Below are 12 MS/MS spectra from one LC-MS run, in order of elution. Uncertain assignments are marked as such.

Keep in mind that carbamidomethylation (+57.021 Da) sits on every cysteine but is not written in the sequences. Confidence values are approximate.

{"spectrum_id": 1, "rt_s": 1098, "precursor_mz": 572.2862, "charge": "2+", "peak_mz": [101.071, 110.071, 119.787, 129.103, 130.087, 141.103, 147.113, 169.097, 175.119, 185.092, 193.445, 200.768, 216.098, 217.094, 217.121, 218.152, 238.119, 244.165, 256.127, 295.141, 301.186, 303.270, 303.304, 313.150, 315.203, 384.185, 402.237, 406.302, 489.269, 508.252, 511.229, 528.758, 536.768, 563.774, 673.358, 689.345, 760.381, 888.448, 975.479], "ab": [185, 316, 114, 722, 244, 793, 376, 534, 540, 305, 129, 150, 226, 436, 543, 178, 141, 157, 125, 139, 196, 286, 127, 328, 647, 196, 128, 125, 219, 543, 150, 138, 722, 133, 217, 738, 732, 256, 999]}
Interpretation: APSQAAESSPAK 0.99
Backbone bonds with an ion: 10 of 11
Protein match: RalBP1-associated Eps domain-containing protein 2 (REPS2, Q8NFH8)
Residues: 542-553
Precursor neutral mass: 1142.558 Da
Peak labels: 101.071 -> imm Q; 129.103 -> y1-H2O+; 130.087 -> y1-NH3+; 141.103 -> a2+; 147.113 -> y1+; 169.097 -> b2+; 185.092 -> internal-PS; 216.098 -> internal-SQ; 218.152 -> y2+; 238.119 -> b3-H2O+; 256.127 -> b3+; 295.141 -> internal-PSQ-H2O; 313.150 -> internal-PSQ; 315.203 -> y3+; 384.185 -> b4+; 402.237 -> y4+; 489.269 -> y5+; 508.252 -> b6-H2O+; 536.768 -> y11++; 563.774 -> p-NH3++; 689.345 -> y7+; 760.381 -> y8+; 888.448 -> y9+; 975.479 -> y10+

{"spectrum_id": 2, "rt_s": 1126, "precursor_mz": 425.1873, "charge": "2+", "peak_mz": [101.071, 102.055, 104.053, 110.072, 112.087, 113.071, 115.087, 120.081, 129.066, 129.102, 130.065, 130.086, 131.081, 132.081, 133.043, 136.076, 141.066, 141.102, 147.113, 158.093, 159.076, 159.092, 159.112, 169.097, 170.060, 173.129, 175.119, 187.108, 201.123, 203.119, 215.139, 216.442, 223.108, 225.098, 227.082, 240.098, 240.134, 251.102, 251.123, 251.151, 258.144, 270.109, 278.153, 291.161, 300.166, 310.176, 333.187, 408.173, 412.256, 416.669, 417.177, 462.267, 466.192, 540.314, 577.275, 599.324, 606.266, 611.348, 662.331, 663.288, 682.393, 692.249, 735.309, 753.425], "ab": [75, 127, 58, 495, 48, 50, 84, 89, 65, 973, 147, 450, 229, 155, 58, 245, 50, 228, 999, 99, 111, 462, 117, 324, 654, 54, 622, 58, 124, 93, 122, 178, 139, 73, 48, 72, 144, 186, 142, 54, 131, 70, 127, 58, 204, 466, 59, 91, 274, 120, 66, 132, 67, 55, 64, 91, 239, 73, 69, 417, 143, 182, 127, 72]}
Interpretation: WGGNCQK 0.99
Backbone bonds with an ion: 3 of 6
Protein match: Carbonic anhydrase 4 (CA4, P22748)
Residues: 42-48
Precursor neutral mass: 848.360 Da
Peak labels: 101.071 -> imm Q; 129.102 -> y1-H2O+; 130.086 -> y1-NH3+; 133.043 -> imm C(cam); 147.113 -> y1+; 159.092 -> imm W; 258.144 -> y2-NH3+; 416.669 -> p-NH3++; 606.266 -> y5+; 663.288 -> y6+

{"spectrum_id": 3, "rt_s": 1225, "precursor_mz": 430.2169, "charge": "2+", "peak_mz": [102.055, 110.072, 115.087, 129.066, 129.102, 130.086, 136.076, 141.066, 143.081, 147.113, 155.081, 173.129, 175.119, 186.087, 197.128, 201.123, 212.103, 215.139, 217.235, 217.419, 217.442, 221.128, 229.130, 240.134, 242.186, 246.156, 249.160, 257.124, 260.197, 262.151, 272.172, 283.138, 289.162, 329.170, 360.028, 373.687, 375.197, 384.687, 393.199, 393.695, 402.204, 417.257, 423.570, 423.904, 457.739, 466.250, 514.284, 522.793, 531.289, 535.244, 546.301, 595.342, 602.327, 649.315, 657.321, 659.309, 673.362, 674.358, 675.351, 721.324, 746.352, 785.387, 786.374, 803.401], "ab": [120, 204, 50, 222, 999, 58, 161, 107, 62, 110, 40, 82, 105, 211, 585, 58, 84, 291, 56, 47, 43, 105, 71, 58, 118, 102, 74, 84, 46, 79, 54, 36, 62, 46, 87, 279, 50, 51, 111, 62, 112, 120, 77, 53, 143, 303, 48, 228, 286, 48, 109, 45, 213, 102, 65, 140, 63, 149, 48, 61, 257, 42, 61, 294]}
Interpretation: QGAELDAR 0.70; or another sequence or form 0.30
Precursor neutral mass: 858.419 Da
Peak labels: 102.055 -> imm E; 175.119 -> y1+; 186.087 -> b2+; 229.130 -> a3+; 246.156 -> y2+; 257.124 -> b3+; 657.321 -> y6-NH3+

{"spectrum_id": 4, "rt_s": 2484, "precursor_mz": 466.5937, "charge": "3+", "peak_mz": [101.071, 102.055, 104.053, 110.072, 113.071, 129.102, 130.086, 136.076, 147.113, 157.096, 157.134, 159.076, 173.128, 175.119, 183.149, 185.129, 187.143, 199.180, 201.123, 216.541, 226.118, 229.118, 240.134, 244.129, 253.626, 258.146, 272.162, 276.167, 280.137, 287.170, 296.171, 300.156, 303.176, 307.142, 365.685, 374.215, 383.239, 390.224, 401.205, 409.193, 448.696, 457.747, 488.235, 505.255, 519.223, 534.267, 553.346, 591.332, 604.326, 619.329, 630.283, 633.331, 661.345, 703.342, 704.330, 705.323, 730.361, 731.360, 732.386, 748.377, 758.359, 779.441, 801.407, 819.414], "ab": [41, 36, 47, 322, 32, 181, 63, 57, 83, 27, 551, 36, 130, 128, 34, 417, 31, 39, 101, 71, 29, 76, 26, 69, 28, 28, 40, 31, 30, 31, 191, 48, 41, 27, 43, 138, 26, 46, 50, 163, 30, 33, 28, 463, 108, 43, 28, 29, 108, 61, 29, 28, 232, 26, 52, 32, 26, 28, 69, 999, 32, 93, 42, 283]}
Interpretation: RDHPLPEVAHVK 0.90
Backbone bonds with an ion: 6 of 11
Protein match: Cytochrome c oxidase subunit 4 isoform 1, mitochondrial (COX4I1, P13073)
Residues: 42-53
Precursor neutral mass: 1396.759 Da
Peak labels: 102.055 -> imm E; 110.072 -> imm H; 129.102 -> y1-H2O+; 130.086 -> y1-NH3+; 147.113 -> y1+; 253.626 -> b4++; 383.239 -> y3+; 390.224 -> y7++; 409.193 -> b3+; 488.235 -> b4-H2O+; 553.346 -> y5+; 591.332 -> a5+; 619.329 -> b5+; 779.441 -> y7+

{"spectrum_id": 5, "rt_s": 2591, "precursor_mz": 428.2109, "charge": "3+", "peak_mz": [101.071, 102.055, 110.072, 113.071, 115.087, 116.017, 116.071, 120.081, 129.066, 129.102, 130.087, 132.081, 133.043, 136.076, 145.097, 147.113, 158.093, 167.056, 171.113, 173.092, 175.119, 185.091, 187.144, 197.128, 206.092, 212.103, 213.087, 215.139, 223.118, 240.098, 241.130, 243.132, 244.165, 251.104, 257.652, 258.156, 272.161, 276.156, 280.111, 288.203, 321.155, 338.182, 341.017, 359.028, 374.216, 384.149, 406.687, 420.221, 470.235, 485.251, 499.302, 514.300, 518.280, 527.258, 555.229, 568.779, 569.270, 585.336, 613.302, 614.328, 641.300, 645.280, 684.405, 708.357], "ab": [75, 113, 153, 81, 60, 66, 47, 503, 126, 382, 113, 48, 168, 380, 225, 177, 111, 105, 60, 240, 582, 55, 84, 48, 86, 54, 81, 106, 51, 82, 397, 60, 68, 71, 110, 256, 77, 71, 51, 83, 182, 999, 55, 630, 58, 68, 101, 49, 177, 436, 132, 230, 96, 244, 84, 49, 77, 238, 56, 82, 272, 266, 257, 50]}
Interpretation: EQDYTKLEEK 0.90
Backbone bonds with an ion: 4 of 9
Protein match: Early endosome antigen 1 (EEA1, Q15075)
Residues: 315-324
Precursor neutral mass: 1281.611 Da
Peak labels: 101.071 -> imm Q; 102.055 -> a1+; 129.102 -> y1-H2O+; 130.087 -> y1-NH3+; 136.076 -> imm Y; 147.113 -> y1+; 240.098 -> b2-H2O+; 276.156 -> y2+; 374.216 -> y6++; 518.280 -> y4+; 568.779 -> y9-NH3++
Another precursor seems to contribute: TRPDGNCFYR, charge 3, m/z 429.20; its peaks: 175.119 -> y1+; 258.156 -> b2+; 338.182 -> y2+; 470.235 -> b4+; 485.251 -> y3+; 527.258 -> b5+; 641.300 -> b6+; 645.280 -> y4+

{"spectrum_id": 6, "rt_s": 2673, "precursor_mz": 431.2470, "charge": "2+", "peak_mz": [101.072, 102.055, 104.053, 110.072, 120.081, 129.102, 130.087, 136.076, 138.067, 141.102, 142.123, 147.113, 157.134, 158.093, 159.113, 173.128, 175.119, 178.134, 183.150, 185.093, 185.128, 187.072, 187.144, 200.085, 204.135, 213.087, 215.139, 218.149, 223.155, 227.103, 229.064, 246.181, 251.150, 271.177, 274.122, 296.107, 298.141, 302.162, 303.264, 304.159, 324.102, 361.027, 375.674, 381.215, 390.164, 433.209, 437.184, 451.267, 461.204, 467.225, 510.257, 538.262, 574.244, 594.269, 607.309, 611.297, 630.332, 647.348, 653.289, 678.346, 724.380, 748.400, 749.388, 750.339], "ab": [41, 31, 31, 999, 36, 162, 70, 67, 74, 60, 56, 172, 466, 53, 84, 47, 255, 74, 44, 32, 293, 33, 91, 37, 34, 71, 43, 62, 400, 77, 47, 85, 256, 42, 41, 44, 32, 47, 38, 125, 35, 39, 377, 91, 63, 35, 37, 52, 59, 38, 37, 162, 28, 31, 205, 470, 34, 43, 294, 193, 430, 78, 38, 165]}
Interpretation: LTQQMIK 0.90
Backbone bonds with an ion: 3 of 6
Protein match: Rho-associated protein kinase 2 (ROCK2, O75116)
Residues: 1077-1083
Precursor neutral mass: 860.479 Da
Peak labels: 101.072 -> imm Q; 104.053 -> imm M; 129.102 -> y1-H2O+; 130.087 -> y1-NH3+; 147.113 -> y1+; 187.144 -> a2+; 215.139 -> b2+; 630.332 -> y5-NH3+; 647.348 -> y5+; 748.400 -> y6+
Another precursor seems to contribute: ALAPEYAK, charge 2, m/z 431.74; its peaks: 185.128 -> b2+; 218.149 -> y2+; 381.215 -> y3+; 510.257 -> y4+; 607.309 -> y5+; 678.346 -> y6+

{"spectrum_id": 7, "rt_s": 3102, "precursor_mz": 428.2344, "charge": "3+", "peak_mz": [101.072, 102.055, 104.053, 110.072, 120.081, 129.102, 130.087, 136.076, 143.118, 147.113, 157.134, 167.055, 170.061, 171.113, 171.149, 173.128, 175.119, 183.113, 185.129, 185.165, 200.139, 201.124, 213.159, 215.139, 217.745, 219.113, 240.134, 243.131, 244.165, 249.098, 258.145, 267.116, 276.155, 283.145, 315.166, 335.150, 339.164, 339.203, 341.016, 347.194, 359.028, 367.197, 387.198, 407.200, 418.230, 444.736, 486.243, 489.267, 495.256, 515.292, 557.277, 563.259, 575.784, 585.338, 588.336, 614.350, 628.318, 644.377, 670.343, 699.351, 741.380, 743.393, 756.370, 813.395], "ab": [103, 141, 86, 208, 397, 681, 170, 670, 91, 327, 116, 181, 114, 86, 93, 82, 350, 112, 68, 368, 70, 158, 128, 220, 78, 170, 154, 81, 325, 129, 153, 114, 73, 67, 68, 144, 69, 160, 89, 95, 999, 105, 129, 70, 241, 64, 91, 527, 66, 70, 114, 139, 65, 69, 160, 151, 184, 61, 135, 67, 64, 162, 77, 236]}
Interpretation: VLSGLGGAAASSHR 0.99
Backbone bonds with an ion: 8 of 13
Protein match: HEAT repeat-containing protein 5B (HEATR5B, Q9P2D3)
Residues: 163-176
Precursor neutral mass: 1281.681 Da
Peak labels: 110.072 -> imm H; 175.119 -> y1+; 185.165 -> a2+; 213.159 -> b2+; 339.203 -> b4-H2O+; 407.200 -> y9++; 486.243 -> y4+; 557.277 -> y5+; 628.318 -> y6+; 699.351 -> y7+; 756.370 -> y8+; 813.395 -> y9+

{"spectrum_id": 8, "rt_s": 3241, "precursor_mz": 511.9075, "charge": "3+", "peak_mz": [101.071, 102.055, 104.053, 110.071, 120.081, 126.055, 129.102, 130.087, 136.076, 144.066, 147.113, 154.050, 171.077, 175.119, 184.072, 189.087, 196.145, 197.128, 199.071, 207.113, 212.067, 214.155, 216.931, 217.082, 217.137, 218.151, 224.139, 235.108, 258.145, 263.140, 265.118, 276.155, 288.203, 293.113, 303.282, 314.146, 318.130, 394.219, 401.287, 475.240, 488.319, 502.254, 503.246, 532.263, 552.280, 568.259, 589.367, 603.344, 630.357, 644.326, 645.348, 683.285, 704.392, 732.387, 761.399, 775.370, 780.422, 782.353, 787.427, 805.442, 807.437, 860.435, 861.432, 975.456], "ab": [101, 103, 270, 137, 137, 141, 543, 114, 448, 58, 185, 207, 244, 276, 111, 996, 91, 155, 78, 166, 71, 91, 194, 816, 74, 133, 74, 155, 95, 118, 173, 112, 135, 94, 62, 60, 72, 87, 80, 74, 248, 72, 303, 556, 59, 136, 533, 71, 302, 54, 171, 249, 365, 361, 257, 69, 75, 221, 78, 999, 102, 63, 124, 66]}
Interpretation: NNSDKDQSLGNWR 0.90
Backbone bonds with an ion: 8 of 12
Protein match: Lamin-B2 (LMNB2, Q03252)
Residues: 490-502
Precursor neutral mass: 1532.701 Da
Peak labels: 101.071 -> imm Q; 175.119 -> y1+; 212.067 -> b2-NH3+; 475.240 -> y3+; 532.263 -> y4+; 552.280 -> y9++; 645.348 -> y5+; 732.387 -> y6+; 860.435 -> y7+; 975.456 -> y8+
Another precursor seems to contribute: LKEGDTMMGQQVAK, charge 3, m/z 512.59; its peaks: 147.113 -> y1+; 218.151 -> y2+; 630.357 -> y6+; 644.326 -> b6+; 761.399 -> y7+; 775.370 -> b7+

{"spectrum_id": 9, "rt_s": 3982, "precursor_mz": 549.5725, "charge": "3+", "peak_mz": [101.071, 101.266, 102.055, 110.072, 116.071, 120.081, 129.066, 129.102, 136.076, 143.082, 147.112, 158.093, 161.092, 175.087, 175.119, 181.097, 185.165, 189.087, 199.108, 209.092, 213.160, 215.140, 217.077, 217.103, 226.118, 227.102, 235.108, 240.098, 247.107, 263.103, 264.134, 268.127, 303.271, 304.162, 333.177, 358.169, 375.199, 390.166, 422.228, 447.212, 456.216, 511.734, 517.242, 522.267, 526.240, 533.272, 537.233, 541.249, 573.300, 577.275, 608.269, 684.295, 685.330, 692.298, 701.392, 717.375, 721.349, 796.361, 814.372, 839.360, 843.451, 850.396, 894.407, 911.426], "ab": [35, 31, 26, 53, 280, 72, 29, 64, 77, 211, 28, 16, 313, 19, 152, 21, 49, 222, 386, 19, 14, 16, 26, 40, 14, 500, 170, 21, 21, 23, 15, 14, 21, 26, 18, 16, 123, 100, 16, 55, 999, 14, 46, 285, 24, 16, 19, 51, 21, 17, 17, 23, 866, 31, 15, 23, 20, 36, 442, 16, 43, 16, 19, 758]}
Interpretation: DFQYNEEEMKADK 0.90
Backbone bonds with an ion: 5 of 12
Protein match: V-type proton ATPase subunit C 1 (ATP6V1C1, P21283)
Residues: 250-262
Precursor neutral mass: 1645.696 Da
Peak labels: 101.071 -> imm Q; 102.055 -> imm E; 120.081 -> imm F; 129.102 -> y1-H2O+; 136.076 -> imm Y; 147.112 -> y1+; 235.108 -> a2+; 263.103 -> b2+; 333.177 -> y3+; 721.349 -> y6+; 850.396 -> y7+

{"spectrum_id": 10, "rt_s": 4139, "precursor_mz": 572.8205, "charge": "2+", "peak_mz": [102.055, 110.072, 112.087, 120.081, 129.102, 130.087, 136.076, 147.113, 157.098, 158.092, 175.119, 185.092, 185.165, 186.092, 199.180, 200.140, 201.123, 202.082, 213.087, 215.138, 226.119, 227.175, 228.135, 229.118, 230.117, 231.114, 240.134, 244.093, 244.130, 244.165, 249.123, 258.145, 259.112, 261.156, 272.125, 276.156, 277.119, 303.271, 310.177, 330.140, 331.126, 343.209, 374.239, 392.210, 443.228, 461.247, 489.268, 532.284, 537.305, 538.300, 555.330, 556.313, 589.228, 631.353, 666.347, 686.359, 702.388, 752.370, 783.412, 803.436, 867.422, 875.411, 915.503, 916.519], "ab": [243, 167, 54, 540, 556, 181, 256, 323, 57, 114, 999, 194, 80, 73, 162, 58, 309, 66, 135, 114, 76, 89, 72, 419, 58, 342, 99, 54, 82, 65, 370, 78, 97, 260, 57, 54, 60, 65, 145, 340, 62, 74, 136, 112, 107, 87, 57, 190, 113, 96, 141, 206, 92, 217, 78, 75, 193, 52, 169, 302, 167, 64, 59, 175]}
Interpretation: VEITAVATQGR 0.99
Backbone bonds with an ion: 7 of 10
Protein match: Contactin-associated protein-like 5 (CNTNAP5, Q8WYK1)
Residues: 86-96
Precursor neutral mass: 1143.626 Da
Peak labels: 102.055 -> imm E; 112.087 -> imm R-NH3; 158.092 -> y1-NH3+; 175.119 -> y1+; 201.123 -> a2+; 229.118 -> b2+; 461.247 -> y4+; 532.284 -> y5+; 631.353 -> y6+; 702.388 -> y7+; 803.436 -> y8+; 916.519 -> y9+

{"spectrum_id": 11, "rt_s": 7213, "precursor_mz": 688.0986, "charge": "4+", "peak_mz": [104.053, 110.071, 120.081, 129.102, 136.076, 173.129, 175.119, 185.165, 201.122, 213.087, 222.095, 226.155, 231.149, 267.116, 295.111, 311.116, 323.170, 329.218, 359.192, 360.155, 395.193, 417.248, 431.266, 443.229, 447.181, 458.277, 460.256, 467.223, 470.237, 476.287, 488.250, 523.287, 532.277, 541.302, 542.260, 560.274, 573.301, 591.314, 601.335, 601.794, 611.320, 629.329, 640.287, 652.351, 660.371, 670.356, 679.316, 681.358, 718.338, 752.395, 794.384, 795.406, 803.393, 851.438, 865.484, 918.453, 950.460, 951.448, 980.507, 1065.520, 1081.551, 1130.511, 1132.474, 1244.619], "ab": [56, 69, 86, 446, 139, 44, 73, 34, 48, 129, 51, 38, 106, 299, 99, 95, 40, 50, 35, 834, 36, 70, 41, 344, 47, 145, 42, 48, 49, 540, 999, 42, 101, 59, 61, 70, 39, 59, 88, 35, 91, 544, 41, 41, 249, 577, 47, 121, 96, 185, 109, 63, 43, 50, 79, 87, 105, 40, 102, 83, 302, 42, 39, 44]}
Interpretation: KPIAGGGGFSDKDLEDIVGGGEYKPDK 0.60; or another sequence or form 0.40
Precursor neutral mass: 2748.365 Da
Peak labels: 120.081 -> imm F; 129.102 -> y1-H2O+; 136.076 -> imm Y; 226.155 -> b2+; 359.192 -> y3+; 467.223 -> y9-NH3++; 794.384 -> b16++; 950.460 -> y9+; 1244.619 -> b25++

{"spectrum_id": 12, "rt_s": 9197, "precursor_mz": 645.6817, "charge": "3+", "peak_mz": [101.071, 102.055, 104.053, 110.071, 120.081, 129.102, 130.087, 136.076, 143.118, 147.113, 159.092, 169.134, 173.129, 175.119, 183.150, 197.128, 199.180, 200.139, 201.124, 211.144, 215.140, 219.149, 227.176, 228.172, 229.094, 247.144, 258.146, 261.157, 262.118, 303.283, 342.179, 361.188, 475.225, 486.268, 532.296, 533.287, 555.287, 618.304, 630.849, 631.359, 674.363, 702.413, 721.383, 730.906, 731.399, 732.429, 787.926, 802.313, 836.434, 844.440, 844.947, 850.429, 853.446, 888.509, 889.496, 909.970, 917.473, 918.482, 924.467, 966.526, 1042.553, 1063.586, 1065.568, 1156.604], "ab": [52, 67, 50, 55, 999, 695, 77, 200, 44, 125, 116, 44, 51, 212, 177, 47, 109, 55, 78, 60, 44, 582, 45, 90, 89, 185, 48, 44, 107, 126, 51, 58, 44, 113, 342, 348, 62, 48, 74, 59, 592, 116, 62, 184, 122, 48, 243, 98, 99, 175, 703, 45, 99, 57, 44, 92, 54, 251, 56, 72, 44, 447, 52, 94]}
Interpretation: VFNNISFLRPVDVQMR 0.99
Backbone bonds with an ion: 9 of 15
Protein match: Serine/threonine-protein kinase TBK1 (TBK1, Q9UHD2)
Residues: 39-54
Precursor neutral mass: 1934.023 Da
Peak labels: 101.071 -> imm Q; 104.053 -> imm M; 120.081 -> imm F; 169.134 -> internal-PV-CO; 173.129 -> internal-IS-CO; 175.119 -> y1+; 197.128 -> internal-PV; 201.124 -> internal-IS; 219.149 -> a2+; 229.094 -> internal-NN; 247.144 -> b2+; 261.157 -> internal-FL; 262.118 -> internal-FN; 342.179 -> internal-NNI; 361.188 -> b3+; 475.225 -> b4+; 533.287 -> y4+; 630.849 -> y10++; 674.363 -> y11++; 730.906 -> y12++; 787.926 -> y13++; 836.434 -> y14-NH3++; 844.440 -> y7+; 844.947 -> y14++; 909.970 -> y15-NH3++; 918.482 -> y15++

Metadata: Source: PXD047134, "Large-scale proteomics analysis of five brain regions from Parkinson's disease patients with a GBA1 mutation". The sample analysed here came from Homo sapiens. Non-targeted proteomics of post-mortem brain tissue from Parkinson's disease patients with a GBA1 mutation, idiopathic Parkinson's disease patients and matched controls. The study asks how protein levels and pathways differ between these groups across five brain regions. Tissue lysed in 5% SDS, S-Trap digestion with trypsin, nanoUPLC C18 (T3 HSS) 150 min gradient, Q Exactive HFX, data-dependent acquisition Top20. Enzyme: trypsin. Fragmentation type: HCD.